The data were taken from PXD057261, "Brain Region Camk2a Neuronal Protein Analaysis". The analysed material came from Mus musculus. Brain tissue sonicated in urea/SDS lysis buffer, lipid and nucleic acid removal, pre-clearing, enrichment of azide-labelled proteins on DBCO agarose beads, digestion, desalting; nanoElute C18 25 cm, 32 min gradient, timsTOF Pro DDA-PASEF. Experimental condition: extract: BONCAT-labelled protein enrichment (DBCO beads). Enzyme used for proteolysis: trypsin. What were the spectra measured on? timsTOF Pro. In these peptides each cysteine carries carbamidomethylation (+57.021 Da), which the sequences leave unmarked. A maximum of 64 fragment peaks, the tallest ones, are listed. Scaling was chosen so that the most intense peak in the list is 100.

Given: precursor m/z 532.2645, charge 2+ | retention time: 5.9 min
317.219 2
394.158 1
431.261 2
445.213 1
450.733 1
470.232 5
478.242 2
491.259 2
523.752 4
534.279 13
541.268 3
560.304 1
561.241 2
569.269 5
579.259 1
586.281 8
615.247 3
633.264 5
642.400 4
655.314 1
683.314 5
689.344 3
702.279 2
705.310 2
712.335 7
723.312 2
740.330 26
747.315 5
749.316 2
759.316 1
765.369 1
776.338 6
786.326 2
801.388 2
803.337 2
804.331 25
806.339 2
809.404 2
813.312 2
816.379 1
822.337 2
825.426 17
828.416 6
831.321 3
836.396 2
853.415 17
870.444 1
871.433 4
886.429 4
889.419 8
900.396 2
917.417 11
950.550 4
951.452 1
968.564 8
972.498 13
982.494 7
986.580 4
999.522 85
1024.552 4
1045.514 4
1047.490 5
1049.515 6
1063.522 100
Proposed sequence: AM[+15.9949]REENGLK
Reliability: 0.90
Modifications: oxidation on M2 | Error: +1.6 ppm | Explained intensity: 49% | Cleavages seen: 6 of 8 | Measured neutral mass: 1062.514 Da
Fragment annotation: 1063.522 prec, 740.330 b7-CH4SO, 804.331 b7, 853.415 b8-CH4SO, 917.417 b8, 889.419 a8, 776.338 a7, 828.416 y7-NH3, 633.264 b5, 683.314 b6-CH4SO, 569.269 b5-CH4SO, 747.315 b6, 523.752 prec-NH3²⁺, 689.344 y6, 317.219 y3, 786.326 b7-H2O, 431.261 y4, 900.396 b8-NH3, 394.158 b7-NH3²⁺, 560.304 y5